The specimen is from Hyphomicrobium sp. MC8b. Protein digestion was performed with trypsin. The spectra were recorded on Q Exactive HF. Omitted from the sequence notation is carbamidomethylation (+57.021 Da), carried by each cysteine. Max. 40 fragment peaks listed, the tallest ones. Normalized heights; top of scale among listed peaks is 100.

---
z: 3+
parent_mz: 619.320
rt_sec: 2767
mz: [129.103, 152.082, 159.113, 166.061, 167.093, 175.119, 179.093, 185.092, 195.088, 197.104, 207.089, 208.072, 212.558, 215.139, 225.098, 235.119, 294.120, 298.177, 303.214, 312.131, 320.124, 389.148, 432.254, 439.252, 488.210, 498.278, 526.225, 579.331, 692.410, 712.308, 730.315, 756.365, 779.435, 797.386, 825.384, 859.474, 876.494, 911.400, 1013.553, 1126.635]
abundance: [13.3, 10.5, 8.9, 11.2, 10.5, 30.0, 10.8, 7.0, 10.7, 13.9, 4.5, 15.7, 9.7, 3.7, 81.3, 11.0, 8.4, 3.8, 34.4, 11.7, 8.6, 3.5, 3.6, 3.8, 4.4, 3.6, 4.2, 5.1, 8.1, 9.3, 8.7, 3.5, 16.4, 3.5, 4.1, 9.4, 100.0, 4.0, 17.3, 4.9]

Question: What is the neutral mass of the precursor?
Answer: 1854.938 Da, i.e. (m/z − 1.00728) × 3.

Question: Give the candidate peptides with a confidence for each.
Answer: SHSVDFGIHPSLFEKR [very high]

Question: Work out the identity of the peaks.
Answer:
| m/z | ion |
|---|---|
| 175.119 | y1 |
| 185.092 | PS internal |
| 197.104 | a2 |
| 207.089 | b2-H2O |
| 225.098 | b2 |
| 235.119 | HP internal |
| 294.120 | b3-H2O |
| 298.177 | PSL internal |
| 303.214 | y2 |
| 312.131 | b3 |
| 320.124 | DFG internal |
| 432.254 | y3 |
| 498.278 | y8-H2O++ |
| 526.225 | b5 |
| 692.410 | y5 |
| 712.308 | b7-H2O |
| 730.315 | b7 |
| 779.435 | y6 |
| 825.384 | b8-H2O |
| 859.474 | y7-NH3 |
| 876.494 | y7 |
| 1013.553 | y8 |
| 1126.635 | y9 |

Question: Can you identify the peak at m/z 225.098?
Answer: The ion b2 accounts for m/z 225.098: the first 2 residues (SH), charge 1+.